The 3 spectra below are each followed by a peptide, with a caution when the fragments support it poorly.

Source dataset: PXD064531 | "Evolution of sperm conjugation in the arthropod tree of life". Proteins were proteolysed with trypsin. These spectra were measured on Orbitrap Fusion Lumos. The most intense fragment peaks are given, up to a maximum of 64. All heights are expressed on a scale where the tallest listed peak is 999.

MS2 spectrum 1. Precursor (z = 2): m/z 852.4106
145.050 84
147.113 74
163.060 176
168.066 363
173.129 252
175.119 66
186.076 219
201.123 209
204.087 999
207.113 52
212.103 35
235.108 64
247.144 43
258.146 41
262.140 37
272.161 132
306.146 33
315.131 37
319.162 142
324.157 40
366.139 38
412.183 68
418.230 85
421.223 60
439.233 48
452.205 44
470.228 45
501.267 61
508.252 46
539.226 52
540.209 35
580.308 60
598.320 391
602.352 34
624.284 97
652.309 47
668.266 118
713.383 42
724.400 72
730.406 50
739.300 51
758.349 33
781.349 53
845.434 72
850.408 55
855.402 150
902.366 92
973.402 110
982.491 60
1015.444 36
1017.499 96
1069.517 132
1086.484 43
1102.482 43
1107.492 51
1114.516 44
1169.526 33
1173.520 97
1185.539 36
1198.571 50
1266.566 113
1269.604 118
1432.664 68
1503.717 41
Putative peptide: TVAYAESHDQALVGDK
Match confidence: 0.90
Cleavages seen: 13 of 15
Source protein: 1,4-alpha-glucan branching enzyme (g.36444, A0A1B6GZP8)
Location: 467-482
Identified fragments: 147.11 (y1) | 173.13 (a2) | 201.12 (b2) | 262.14 (y2) | 272.16 (b3) | 306.15 (int. AYA) | 315.13 (int. DQA) | 319.16 (y3) | 418.23 (y4) | 602.35 (y6) | 713.38 (y7-NH3) | 730.41 (y7) | 845.43 (y8) | 982.49 (y9) | 1102.48 (b10) | 1173.52 (b11) | 1198.57 (y11) | 1269.60 (y12) | 1432.66 (y13) | 1503.72 (y14)

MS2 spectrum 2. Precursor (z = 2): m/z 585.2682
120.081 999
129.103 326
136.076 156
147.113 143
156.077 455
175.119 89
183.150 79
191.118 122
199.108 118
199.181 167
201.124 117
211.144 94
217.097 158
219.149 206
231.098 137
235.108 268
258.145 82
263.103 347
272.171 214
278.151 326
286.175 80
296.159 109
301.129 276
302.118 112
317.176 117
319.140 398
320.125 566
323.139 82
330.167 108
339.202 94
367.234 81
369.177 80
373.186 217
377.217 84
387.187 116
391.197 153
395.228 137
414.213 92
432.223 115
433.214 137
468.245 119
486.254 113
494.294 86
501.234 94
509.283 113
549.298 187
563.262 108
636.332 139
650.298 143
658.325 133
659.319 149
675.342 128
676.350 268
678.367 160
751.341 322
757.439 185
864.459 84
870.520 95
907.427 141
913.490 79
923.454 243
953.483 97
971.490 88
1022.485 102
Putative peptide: FDGVTSMLYH
Match confidence: 0.99
Cleavages seen: 8 of 9
Source protein: 1,4-alpha-glucan branching enzyme (g.36444, A0A1B6GZP8)
Location: 350-359
Identified fragments: 120.08 (immonium F) | 136.08 (immonium Y) | 156.08 (y1) | 235.11 (a2) | 258.15 (int. GVT) | 263.10 (b2) | 301.13 (y2-H2O) | 302.12 (b3-H2O) | 319.14 (y2) | 320.13 (b3) | 414.21 (y3-H2O) | 432.22 (y3) | 433.21 (int. TSML) | 563.26 (y4) | 650.30 (y5) | 751.34 (y6) | 907.43 (y8)

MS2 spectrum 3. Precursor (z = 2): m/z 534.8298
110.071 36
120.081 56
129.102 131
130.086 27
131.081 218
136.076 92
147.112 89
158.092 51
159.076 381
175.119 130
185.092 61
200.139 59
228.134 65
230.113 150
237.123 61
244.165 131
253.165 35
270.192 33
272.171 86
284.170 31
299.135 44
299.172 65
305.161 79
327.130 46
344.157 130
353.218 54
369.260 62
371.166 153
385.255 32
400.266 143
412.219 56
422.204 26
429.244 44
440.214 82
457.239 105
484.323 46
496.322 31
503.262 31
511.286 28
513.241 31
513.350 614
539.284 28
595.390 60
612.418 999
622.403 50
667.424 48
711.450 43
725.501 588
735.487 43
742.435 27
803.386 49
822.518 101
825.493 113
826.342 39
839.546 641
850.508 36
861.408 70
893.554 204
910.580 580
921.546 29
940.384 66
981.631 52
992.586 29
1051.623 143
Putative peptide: TQNIVPRIK
Match confidence: 0.75
Identified fragments: 129.10 (y1-H2O) | 130.09 (y1-NH3) | 147.11 (y1) | 200.14 (int. NI-CO) | 228.13 (int. NI) | 230.11 (b2) | 270.19 (int. RI) | 327.13 (b3-NH3) | 344.16 (b3) | 429.24 (a4) | 440.21 (b4-NH3) | 457.24 (b4) | 496.32 (y4-NH3) | 513.35 (y4) | 539.28 (b5-NH3) | 595.39 (y5-NH3) | 612.42 (y5) | 725.50 (y6) | 822.52 (y7-NH3) | 839.55 (y7)